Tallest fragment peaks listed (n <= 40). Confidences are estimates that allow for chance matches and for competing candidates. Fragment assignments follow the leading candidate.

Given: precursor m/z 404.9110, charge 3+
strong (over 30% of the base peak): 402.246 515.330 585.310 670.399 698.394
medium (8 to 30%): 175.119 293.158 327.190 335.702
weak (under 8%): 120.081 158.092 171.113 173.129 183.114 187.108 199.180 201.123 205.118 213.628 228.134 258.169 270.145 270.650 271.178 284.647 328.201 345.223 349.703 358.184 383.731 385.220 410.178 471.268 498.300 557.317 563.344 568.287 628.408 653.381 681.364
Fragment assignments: 175.12 -> y1, 345.22 -> y3, 402.25 -> y4, 515.33 -> y5, 258.17 -> y5++, 628.41 -> y6, 563.34 -> y10++, 358.18 -> b3, 471.27 -> b4, 585.31 -> b5, 293.16 -> b5++, 698.39 -> b6, 349.70 -> b6++, 158.09 -> y1-NH3, 271.18 -> y2-NH3, 328.20 -> y3-NH3, 385.22 -> y4-NH3, 498.30 -> y5-NH3, 568.29 -> b5-NH3, 284.65 -> b5-NH3++, 681.36 -> b6-NH3, 557.32 -> a5, 670.40 -> a6, 171.11 -> internal LG, 228.13 -> internal LN
Peptide: SNRLNILGGLR
Certainty: 99%
Explained intensity: 83%
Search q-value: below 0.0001
Protein: Mitochondrial adenyl nucleotide antiporter SLC25A23 (Slc25a23, Q6GQS1)
Location: 219-229
Stretches of unproven order: N2-R3, G9-L10

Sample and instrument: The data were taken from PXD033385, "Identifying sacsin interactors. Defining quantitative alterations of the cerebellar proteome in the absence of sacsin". Species in the dataset: Homo sapiens and Mus musculus. Recorded for this sample: strain: C57BL/6; material: cerebellum; genotype: wild type; extract: whole tissue lysate (8 M urea); method: Orbitrap Exploris 480. Protease for the digest: trypsin. The peptide ions were fragmented by HCD.